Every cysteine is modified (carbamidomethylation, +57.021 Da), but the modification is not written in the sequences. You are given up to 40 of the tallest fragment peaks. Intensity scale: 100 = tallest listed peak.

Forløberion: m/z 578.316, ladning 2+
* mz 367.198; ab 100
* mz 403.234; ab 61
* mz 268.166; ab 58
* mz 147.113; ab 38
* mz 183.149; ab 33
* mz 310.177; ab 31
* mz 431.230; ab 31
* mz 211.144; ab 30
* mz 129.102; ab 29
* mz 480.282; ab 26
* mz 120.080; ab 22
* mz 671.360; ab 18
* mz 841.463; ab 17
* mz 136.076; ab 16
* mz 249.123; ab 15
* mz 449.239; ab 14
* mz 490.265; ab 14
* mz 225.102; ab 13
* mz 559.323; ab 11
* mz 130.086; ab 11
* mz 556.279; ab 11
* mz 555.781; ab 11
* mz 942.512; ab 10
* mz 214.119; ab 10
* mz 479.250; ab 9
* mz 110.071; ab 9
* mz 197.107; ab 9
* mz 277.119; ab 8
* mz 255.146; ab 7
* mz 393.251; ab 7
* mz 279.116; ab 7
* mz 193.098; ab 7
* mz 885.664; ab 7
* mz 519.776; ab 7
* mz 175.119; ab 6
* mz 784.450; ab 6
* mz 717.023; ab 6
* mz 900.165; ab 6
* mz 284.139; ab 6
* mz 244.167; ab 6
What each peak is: {"y(1)": 147.113, "y(3)": 393.251, "y(5)": 671.360, "y(6)": 784.450, "y(7)": 841.463, "y(8)": 942.512, "b(2)": 214.119, "y(1)-H2O": 129.102, "y(1)-NH3": 130.086, "y(9)-H2O 2+": 519.776, "immonium F": 120.080}
Likeliest peptide: VNTGIFMFVK
Confidence in the match: confident
Other contenders: none found
Molecular formula: C55H86N12O13S
Matched intensity: 24%
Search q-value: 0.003
From protein: Uncharacterized protein (Fjoh_4600, A5FB20)
Order not fixed by the main ion series: V1-N2, F6-M7, F8-V9

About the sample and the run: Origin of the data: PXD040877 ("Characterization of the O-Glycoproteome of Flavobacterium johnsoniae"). Organism of origin: Flavobacterium johnsoniae UW101. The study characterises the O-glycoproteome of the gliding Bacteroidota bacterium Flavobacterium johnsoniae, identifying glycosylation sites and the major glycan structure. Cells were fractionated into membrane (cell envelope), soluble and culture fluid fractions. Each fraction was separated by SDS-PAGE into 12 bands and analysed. Sample details: strain: UW101; extract: SDS-PAGE gel bands, trypsin digest. Digestion was done with trypsin. Tandem mass spectra were obtained on Orbitrap Fusion Lumos.